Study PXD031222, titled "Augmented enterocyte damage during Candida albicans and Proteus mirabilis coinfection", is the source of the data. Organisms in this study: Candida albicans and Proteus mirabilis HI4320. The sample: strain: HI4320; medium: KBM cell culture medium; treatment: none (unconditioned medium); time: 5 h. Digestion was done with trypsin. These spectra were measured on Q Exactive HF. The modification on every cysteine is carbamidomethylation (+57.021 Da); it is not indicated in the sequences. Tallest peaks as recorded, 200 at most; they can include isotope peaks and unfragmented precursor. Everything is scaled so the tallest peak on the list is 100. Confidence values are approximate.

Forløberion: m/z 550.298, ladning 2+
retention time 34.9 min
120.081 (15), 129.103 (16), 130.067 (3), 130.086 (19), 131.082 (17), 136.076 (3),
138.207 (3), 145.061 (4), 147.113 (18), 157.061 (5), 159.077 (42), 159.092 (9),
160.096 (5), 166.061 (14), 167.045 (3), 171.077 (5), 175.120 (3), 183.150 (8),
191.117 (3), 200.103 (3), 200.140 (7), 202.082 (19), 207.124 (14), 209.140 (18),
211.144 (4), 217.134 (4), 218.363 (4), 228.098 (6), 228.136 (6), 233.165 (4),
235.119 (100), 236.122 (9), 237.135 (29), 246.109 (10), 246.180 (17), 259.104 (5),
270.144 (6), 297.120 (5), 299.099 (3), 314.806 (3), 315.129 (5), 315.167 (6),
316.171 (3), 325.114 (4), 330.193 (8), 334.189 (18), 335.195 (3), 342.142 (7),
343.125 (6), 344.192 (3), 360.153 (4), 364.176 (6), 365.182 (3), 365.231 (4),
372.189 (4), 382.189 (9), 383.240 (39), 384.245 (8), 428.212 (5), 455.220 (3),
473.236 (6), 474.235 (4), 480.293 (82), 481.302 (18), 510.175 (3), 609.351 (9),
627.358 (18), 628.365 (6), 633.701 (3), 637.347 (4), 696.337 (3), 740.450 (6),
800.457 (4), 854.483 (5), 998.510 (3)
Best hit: TGSNLFPHVK
How sure: secure
Alternatives: nothing close
Modifications: none
Formula: C50H78N14O14
Theoretical neutral mass: 1098.5822 Da
Intensity explained: 76%
Bond coverage: 8 of 9
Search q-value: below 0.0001
Taxon: Proteus mirabilis
Measured neutral mass: 1098.581 Da
Order taken from the database: T1-G2
Peak identities: 120.08 Imm-F; 129.10 y1-H2O; 130.09 y1-NH3; 131.08 a2; 145.06 int(GS); 147.11 y1; 159.08 b2; 200.14 int(NL-CO); 202.08 int(SN); 207.12 int(PH-CO); 209.14 int(HV-CO); 228.10 b3-H2O; 228.14 int(NL); 235.12 int(PH); 236.12 int(PH) isotope; 237.14 int(HV); 246.11 b3; 246.18 y2; 259.10 int(GSN); 315.17 int(SNL); 334.19 int(PHV); 335.20 int(PHV) isotope; 342.14 b4-H2O; 343.13 b4-NH3; 360.15 b4; 365.23 y3-H2O; 372.19 int(GSNL); 382.19 int(FPH); 383.24 y3; 384.25 y3 isotope; 455.22 b5-H2O; 473.24 b5; 480.29 y4; 627.36 y5; 628.37 y5 isotope; 740.45 y6; 854.48 y7